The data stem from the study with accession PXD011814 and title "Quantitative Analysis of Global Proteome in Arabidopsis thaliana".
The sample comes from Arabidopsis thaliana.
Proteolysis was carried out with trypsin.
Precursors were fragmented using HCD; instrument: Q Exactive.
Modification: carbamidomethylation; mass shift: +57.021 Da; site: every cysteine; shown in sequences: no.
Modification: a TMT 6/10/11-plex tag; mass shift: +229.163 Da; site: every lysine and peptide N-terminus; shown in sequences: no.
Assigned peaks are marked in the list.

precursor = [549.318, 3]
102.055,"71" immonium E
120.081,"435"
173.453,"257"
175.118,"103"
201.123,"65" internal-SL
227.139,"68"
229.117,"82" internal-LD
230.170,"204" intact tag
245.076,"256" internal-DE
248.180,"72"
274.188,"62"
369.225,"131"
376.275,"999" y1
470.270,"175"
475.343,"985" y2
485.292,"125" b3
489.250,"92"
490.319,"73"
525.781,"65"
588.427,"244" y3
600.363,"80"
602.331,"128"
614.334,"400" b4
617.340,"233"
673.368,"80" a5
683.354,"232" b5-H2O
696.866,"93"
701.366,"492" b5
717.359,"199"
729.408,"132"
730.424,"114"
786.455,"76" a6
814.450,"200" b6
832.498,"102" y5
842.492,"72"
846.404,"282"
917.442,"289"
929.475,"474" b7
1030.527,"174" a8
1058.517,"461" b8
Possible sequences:
- PSAESLDELVK - almost certain, 99%
Calculated monoisotopic mass: 1644.9340 Da
Share of listed intensity explained: 64%
Cleavages seen: 8 of 10
Stretches of unproven order: P1-A3